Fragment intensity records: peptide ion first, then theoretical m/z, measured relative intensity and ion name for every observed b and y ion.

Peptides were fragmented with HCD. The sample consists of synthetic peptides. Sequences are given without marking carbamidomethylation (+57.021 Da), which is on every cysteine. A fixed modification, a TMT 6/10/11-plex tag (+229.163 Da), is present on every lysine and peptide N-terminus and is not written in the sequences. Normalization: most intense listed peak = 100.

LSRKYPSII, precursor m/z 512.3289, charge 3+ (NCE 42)
132.102 67 y1+
245.186 33 y2+
293.697 33 b3++
343.254 63 b1+
429.271 38 y4+
430.286 38 b2+
472.326 17 b4++
475.300 100 y6++
553.350 42 y7++
586.387 29 b3+
592.334 12 y5+
596.866 38 y8++
602.384 25 b6++
645.900 33 b7++
949.592 8 y6+

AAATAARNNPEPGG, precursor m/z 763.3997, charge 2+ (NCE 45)
133.061 9 y2+
230.114 100 y3+
301.207 59 b1+
372.244 49 b2+
421.756 6 b7++
443.282 35 b3+
456.209 4 y5+
478.777 4 b8++
544.329 36 b4+
615.366 37 b5+
686.403 26 b6+

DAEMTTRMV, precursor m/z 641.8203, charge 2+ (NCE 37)
118.086 6 y1+
249.127 22 y2+
345.197 65 b1+
405.228 9 y3+
416.234 25 b2+
506.276 12 y4+
517.761 93 b7++
545.277 100 b3+
583.281 19 b8++
607.323 12 y5+
676.317 75 b4+
738.364 41 y6+
777.365 52 b5+
867.406 13 y7+
878.413 20 b6+
938.443 81 y8+

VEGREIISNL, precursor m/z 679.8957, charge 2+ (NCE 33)
329.239 25 b1+
400.727 25 b5++
457.269 25 b6++
458.281 25 b2+
513.811 50 b7++
557.327 25 b8++
614.348 100 b9++

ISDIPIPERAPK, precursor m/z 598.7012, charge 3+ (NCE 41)
343.254 15 b1+
350.737 11 y4++
376.276 15 y1+
430.286 7 b2+
463.785 10 y6++
473.328 43 y2+
544.366 13 y3+
545.313 100 b3+
568.853 20 y8++
625.395 44 y9++
658.397 51 b4+
682.909 3 y10++
700.467 3 y4+
726.425 6 y11++
755.450 11 b5+
868.534 12 b6+
926.562 15 y6+
1039.646 2 y7+
1094.630 9 b8+
1136.699 18 y8+
1451.842 2 y11+

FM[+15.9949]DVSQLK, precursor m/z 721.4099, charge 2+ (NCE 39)
376.276 100 y1+
377.239 67 b1+
489.360 49 y2+
524.274 8 b2+
617.418 29 y3+
639.301 29 b3+
704.450 58 y4+
738.369 8 b4+
803.519 56 y5+
825.401 4 b5+
918.546 16 y6+
953.460 5 b6+
1065.581 2 y7+
1066.544 2 b7+